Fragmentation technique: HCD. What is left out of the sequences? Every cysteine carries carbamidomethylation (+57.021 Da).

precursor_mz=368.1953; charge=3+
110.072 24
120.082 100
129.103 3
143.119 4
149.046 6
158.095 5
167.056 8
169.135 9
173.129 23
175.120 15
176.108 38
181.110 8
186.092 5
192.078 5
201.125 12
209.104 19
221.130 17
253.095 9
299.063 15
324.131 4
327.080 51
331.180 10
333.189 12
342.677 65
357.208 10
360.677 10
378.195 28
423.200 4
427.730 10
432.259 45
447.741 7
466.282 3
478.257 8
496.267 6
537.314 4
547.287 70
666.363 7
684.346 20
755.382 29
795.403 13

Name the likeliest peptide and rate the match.
FTVAHDVSAR (prob. 99%)

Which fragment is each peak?
120.082 F immonium, 547.287 y5, 342.677 y6++, 432.259 y4, 755.382 y7, 378.195 y7++, 110.072 H immonium, 173.129 internal TV-CO, 684.346 y6, 209.104 internal AH, 221.130 a2, 175.120 y1, 333.189 y3, 201.125 internal TV, 427.730 y8++, 253.095 internal HD, 181.110 internal AH-CO, 478.257 y9++, 158.095 y1-NH3, 324.131 internal AHD, 423.200 internal VAHD

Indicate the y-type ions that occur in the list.
y1, y3, y4, y5, y6, y7, y8 and y9.

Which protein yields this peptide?
Oxaloacetate tautomerase FAHD2B, mitochondrial (FAHD2B, Q6P2I3), residues 185 to 194 (shared; other genes: 1).

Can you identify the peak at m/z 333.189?
m/z 333.189: y3, the last 3 residues (SAR), charge 1+.